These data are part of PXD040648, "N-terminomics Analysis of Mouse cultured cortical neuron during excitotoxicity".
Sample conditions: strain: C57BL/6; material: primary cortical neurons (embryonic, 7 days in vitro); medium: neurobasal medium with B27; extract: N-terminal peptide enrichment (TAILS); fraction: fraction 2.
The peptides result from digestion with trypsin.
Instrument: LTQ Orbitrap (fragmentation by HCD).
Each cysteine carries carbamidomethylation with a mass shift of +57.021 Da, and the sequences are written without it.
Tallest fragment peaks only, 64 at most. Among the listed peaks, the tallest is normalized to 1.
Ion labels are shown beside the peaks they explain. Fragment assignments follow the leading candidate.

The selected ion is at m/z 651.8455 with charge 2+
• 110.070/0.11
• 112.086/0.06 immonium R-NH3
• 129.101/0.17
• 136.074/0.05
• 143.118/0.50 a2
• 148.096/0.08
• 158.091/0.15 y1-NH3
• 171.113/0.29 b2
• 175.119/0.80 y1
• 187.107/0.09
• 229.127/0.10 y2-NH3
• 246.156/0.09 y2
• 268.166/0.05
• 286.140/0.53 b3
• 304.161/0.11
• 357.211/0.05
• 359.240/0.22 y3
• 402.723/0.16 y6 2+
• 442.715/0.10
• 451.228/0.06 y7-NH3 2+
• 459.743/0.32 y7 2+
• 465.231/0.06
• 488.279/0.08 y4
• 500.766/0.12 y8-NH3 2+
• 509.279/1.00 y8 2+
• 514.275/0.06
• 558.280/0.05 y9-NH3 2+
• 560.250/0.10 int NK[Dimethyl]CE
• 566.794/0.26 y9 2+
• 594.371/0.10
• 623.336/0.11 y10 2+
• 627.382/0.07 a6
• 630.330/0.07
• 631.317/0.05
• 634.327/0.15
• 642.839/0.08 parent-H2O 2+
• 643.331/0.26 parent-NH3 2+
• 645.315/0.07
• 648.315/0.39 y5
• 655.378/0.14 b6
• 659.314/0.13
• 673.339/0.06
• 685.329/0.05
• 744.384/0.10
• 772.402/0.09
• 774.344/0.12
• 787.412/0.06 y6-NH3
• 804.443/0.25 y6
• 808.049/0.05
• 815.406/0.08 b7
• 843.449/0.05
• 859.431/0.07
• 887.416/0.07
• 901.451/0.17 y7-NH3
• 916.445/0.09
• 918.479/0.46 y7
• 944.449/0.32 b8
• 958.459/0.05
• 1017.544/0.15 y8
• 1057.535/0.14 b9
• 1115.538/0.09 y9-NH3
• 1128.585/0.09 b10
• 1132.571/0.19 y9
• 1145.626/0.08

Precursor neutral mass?
1301.676 Da = 2 × (m/z − 1.00728).

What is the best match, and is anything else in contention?
GLDVNK[Dimethyl]CEIAR
Assignment confidence: highly likely

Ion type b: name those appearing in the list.
b2, b3, b6, b7, b8, b9 and b10.